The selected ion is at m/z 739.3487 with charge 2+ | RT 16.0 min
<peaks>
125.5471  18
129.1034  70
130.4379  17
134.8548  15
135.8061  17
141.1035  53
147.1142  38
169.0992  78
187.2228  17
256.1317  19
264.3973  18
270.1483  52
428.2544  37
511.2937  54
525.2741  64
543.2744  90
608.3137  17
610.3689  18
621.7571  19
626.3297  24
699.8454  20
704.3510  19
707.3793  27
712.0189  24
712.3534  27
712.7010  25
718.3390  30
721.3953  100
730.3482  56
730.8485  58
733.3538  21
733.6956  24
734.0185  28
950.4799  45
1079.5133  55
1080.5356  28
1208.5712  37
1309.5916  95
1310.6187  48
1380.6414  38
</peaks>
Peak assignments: 129.1034 [y1-H2O] | 141.1035 [a2] | 147.1142 [y1] | 169.0992 [b2] | 270.1483 [b3] | 707.3793 [y6] | 730.3482 [prec-H2O²⁺] | 730.8485 [prec-NH3²⁺] | 950.4799 [y8] | 1079.5133 [y9] | 1208.5712 [y10] | 1309.5916 [y11] | 1380.6414 [y12]
Best hit: PATEENESQMTLK
Confidence in the match: 99%
Error: +4.2 ppm
Bond coverage: 7 of 12
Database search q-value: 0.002
From protein: Ig-like domain (Group 3) (SAMN02745218_00006, A0A1M4S7Z5)
Observed mass: 1476.683 Da
Peptide ends: one end was not made by the enzyme
Order taken from the database: N6-E7, S8-L12

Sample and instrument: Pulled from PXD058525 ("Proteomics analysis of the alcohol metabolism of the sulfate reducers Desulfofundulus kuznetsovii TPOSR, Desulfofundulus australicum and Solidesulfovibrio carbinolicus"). Experimental condition: material: cells; genotype: wild type; treatment: electron donor: methanol; dose: 20 mM; medium: sulfate basal medium with cobalt and vitamin B12; time: mid-exponential phase. Proteolytic enzyme: trypsin. MS instrument: Orbitrap Exploris 480 | fragmentation: HCD.